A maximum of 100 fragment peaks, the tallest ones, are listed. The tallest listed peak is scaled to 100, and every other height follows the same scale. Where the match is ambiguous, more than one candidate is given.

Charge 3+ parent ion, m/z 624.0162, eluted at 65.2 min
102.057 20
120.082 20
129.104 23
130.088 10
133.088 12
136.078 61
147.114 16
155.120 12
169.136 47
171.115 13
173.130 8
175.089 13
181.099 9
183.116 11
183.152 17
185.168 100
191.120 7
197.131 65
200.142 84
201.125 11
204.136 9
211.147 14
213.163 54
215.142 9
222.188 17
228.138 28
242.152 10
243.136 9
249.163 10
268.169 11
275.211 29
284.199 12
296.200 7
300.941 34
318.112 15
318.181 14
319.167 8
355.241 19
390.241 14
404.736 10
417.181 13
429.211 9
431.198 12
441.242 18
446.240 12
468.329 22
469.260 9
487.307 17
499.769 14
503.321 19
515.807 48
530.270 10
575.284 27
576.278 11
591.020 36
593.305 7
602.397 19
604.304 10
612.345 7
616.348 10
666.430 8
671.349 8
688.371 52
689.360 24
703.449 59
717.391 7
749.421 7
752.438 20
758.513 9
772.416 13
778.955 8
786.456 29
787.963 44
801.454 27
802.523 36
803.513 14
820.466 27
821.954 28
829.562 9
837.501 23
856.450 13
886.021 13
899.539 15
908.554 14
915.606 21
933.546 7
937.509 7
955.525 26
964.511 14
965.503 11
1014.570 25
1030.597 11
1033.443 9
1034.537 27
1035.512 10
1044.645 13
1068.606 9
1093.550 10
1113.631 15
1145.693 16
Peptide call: NIVDW(+15.99)LVDLGIEPSKR [0.40]
Neutral mass: 1869.027 Da
Peak assignments:
imm. E 102.057
a(2) 200.142
b(2) 228.138
y(4) 487.307
y(5) 616.348
y(13)^2 772.416
y(7) 786.456
y(14)^2 821.954
y(8) 899.539
y(9) 1014.570
y(10) 1113.631

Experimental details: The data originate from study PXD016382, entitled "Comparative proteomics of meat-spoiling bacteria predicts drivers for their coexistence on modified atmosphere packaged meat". Experimental condition: material: bacterial cells; medium: meat simulation medium; time: exponential growth phase. Protein digestion was performed with trypsin. MS instrument: Q Exactive HF-X | fragmentation: HCD.